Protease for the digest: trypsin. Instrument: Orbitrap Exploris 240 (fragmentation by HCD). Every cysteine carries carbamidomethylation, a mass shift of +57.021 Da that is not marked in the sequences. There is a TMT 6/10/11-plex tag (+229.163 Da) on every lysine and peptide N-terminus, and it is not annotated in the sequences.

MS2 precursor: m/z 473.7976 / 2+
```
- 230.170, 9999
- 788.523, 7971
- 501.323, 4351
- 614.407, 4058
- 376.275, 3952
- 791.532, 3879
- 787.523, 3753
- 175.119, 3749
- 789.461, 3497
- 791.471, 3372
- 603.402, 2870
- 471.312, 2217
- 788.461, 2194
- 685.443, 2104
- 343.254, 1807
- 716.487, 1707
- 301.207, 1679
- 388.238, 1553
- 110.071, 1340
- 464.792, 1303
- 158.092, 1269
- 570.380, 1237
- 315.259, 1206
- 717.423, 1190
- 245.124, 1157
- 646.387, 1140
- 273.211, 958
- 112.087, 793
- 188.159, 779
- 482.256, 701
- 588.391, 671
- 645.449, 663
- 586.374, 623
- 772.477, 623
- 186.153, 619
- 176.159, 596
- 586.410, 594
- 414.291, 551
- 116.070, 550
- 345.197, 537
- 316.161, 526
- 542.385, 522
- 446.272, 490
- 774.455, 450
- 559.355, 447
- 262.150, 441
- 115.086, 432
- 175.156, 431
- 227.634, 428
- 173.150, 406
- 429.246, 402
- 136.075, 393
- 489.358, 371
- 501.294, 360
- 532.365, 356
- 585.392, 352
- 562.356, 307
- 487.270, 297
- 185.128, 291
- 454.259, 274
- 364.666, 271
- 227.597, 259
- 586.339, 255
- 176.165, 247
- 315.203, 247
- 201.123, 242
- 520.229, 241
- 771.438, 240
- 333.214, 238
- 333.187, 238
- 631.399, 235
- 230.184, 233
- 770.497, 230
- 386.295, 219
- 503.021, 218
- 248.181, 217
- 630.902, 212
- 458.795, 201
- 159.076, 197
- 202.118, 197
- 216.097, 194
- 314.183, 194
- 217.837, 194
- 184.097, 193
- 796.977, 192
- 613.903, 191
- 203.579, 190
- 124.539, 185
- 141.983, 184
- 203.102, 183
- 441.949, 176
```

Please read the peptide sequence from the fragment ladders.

With m/z 473.7976 and charge 2+, the precursor has a neutral mass of 945.581 Da.

y ions: C-terminus first, starting mass water plus a proton (19.018):
y1 175.119: +156.101 = R
y2 262.150: +87.031 = S
y3 333.187: +71.037 = A
y4 446.272: +113.085 = L/I
y5 559.355: +113.083 = L/I
y6 646.387: +87.032 = S
The whole peptide (MH+) lies 300.20 above the last y ion, matching A with the terminal +229.16

b ladder from the N-terminus, baseline proton = 1.007:
b1 301.207: +300.200 = A with the terminal +229.16
b2 388.238: +87.031 = S
b3 501.323: +113.085 = L/I
b4 614.407: +113.084 = L/I
b5 685.443: +71.036 = A
b6 772.477: +87.034 = S
Last b -> MH+ - H2O (whole peptide): 156.10 = R

Assigned peptide ASLLASR, theoretical mass 945.581 Da. The masses do not tell L from I, so that choice is not read from the ladders.

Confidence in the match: near certain
Fragment annotation: 175.119 -> y1 +R; 262.150 -> y2 +S; 333.187 -> y3 +A; 446.272 -> y4 +L; 559.355 -> y5 +L; 646.387 -> y6 +S; 301.207 -> b1 +A; 388.238 -> b2 +S; 501.323 -> b3 +L; 614.407 -> b4 +L; 685.443 -> b5 +A; 772.477 -> b6 +S; 158.092 -> y1-NH3; 245.124 -> y2-NH3; 316.161 -> y3-NH3; 429.246 -> y4-NH3; 273.211 -> a1; 586.410 -> a4; 464.792 -> p-H2O++; 112.087 -> imm(R-NH3); 230.170 -> tag ion